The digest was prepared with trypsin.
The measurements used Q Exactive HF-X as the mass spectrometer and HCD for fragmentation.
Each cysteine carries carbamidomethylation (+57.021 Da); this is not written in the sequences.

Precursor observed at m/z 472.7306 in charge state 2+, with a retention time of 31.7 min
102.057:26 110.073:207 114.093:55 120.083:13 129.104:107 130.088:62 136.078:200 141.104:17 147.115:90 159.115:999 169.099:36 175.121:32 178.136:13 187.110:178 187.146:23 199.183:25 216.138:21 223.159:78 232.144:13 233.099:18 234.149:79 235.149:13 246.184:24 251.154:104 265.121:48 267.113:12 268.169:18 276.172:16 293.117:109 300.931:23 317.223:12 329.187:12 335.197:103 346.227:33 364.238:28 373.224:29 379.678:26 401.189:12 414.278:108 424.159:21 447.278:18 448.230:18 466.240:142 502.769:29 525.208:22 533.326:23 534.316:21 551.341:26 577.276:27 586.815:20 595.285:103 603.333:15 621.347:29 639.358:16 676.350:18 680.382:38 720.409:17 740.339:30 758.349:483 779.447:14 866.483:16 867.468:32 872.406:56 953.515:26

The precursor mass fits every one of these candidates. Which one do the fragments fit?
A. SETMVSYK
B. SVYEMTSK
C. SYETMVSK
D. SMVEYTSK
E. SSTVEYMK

Pick B, SVYEMTSK. Count of matched b and y ions: 1 for A, 8 for B, 2 for C, 3 for D and 1 for E.

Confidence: almost certain, 99%
Peak annotations:
147.12 → y1
234.15 → y2
335.20 → y3
466.24 → y4
595.29 → y5
758.35 → y6
379.68 → y6++
187.11 → b2
129.10 → y1-H2O
130.09 → y1-NH3
216.14 → y2-H2O
448.23 → y4-H2O
577.28 → y5-H2O
740.34 → y6-H2O
169.10 → b2-H2O
159.12 → a2
233.10 → MT internal
265.12 → YE-CO internal
293.12 → YE internal
424.16 → YEM internal
525.21 → YEMT internal
102.06 → immonium E
136.08 → immonium Y
Probable second peptide in the scan: HLITSSVEHPAVK, 3+, precursor 473.27. Ions: y2 246.18, b2 251.15, y3 317.22, b3 364.24, y4 414.28, y5 551.34, b6 639.36, y6 680.38, y7 779.45, y8 866.48, b8 867.47, y9 953.52